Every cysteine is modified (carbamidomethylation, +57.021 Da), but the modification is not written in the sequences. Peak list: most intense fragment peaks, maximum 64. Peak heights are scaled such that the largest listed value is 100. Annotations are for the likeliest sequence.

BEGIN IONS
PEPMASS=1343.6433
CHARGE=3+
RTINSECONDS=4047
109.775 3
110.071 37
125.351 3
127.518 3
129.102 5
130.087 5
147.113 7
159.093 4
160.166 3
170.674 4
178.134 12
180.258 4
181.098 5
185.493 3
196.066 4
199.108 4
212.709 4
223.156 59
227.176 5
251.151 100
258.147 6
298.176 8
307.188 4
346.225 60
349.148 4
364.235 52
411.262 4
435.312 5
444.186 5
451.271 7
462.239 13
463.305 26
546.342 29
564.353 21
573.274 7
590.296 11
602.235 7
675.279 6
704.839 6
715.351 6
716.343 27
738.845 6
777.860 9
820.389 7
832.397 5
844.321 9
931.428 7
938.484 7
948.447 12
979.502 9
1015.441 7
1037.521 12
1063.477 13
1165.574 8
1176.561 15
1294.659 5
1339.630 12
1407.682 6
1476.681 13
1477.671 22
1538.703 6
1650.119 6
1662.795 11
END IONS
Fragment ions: 147.113 y1, 462.239 y3, 590.296 y4, 820.389 y6, 948.447 y7, 1063.477 y8, 1176.561 y9, 1339.630 y10, 1476.681 y11, 738.845 y11++, 1662.795 y13, 251.151 b2, 364.235 b3, 463.305 b4, 564.353 b5, 979.502 b9, 1165.574 b11, 1407.682 b13, 777.860 b14++, 129.102 y1-H2O, 130.087 y1-NH3, 258.147 y2-H2O, 573.274 y4-NH3, 931.428 y7-NH3, 346.225 b3-H2O, 546.342 b5-H2O, 223.156 a2, 435.312 a4, 181.098 internal TP-H2O, 199.108 internal TP, 227.176 internal LI, 298.176 internal VTP, 411.262 internal IVTP, 110.071 H immonium, 159.093 W immonium
Interpretation: HLIVTPTGCGEQNM[Oxidation]IGMTPTVISVHYLDQTEQWEK, 65%; HLIVTPTGCGEQNMIGM[Oxidation]TPTVISVHYLDQTEQWEK, 35%
Protein's organism: Zalophus californianus | Observed mass: 4027.908 Da

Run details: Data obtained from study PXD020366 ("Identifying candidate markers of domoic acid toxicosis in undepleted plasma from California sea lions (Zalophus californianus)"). Sample from Zalophus californianus. The sample: material: plasma, undepleted. Protease for the digest: trypsin. MS instrument: Orbitrap Fusion Lumos.